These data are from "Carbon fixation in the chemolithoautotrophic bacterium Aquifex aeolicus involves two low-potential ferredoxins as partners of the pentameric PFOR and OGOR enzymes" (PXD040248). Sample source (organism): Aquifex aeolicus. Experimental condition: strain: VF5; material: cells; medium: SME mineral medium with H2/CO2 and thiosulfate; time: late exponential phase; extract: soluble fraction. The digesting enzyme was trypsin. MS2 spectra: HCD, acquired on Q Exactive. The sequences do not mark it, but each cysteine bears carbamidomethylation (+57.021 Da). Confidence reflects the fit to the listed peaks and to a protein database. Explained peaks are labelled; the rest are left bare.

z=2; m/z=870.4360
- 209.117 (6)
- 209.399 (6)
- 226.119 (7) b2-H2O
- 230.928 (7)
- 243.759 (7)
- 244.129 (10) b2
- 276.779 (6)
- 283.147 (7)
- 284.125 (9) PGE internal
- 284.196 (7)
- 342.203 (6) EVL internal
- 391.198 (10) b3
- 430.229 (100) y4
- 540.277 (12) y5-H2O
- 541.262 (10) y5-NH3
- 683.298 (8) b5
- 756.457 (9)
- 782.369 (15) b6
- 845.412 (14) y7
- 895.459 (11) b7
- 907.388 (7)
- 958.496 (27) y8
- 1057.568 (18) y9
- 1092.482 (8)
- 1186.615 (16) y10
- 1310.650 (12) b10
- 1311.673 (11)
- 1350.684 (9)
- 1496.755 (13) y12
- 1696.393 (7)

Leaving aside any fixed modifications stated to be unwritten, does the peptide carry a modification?
Negative.

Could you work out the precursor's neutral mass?
In daltons, 1738.857, from (m/z − 1.00728) × 2.

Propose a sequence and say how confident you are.
KDFYEVLTWQPGEK - confident

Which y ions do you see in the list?
y4, y7, y8, y9, y10 and y12.